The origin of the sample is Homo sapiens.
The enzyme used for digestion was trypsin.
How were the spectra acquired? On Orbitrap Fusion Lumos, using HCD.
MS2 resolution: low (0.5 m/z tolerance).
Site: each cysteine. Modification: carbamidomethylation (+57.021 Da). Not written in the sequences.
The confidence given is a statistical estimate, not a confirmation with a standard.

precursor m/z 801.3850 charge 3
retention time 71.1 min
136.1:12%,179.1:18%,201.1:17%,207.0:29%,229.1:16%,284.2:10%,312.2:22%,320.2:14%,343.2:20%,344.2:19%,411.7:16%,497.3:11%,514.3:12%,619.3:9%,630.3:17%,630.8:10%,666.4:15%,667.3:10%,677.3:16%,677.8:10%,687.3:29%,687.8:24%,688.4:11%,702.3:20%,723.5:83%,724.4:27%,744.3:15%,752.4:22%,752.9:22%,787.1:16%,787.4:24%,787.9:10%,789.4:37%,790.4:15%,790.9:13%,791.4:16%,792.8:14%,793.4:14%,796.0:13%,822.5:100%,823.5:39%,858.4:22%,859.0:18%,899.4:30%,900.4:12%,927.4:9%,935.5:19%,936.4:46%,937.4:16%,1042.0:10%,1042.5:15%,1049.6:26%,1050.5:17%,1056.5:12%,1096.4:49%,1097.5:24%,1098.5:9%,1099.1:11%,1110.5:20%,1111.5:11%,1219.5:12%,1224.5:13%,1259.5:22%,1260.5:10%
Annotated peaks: 666.4 y5, 723.5 y6, 822.5 y7, 411.7 y7++, 935.5 y8, 1049.6 y9, 752.4 y13++, 858.4 y15++, 927.4 y16++, 1042.5 y18++, 207.0 b1, 320.2 b2, 687.3 b5, 899.4 b7, 1110.5 b9, 1224.5 b10, 677.3 b11++, 790.9 b13++, 179.1 a1, 136.1 Imm-Y, 724.4 y6 isotope, 823.5 y7 isotope, 900.4 b7 isotope, 1050.5 y9 isotope, 1111.5 b9 isotope
Possible sequences: {"[Carbamyl]-YLTEHPDPNNENIVGYNNKK": 0.85, "anything else": 0.15}
Modified residues: carbamylation on the N-terminus
Calculated monoisotopic mass: 2401.1299 Da
Precursor error: +1.4 ppm
Explained intensity: 48%
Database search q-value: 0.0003